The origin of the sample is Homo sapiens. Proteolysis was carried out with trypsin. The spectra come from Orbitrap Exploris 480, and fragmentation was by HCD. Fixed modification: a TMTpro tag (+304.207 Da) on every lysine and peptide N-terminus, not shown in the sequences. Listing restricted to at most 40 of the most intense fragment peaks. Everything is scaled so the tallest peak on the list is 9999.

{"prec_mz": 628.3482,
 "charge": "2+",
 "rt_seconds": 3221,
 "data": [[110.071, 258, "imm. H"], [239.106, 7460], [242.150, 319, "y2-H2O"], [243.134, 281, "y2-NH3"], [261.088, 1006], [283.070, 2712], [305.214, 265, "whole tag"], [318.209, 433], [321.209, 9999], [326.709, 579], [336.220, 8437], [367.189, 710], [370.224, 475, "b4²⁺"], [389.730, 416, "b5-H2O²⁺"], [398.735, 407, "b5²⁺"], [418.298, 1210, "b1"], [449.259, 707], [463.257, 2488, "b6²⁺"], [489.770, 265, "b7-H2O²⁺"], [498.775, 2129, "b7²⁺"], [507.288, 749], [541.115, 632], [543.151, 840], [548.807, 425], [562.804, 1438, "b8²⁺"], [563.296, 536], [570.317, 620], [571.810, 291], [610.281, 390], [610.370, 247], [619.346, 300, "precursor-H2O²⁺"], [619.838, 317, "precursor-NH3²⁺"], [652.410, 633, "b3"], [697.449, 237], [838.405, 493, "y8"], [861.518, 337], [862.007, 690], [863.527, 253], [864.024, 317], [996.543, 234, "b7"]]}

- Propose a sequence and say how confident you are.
  LPHSGEAQL
Conf.: very strong, 99%

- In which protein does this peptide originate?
  Phosphofurin acidic cluster sorting protein 1 (PACS1, Q6VY07), residues 861 to 869.

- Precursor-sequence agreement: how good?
  Compared with the calculated m/z (628.3519), the error amounts to -5.9 ppm.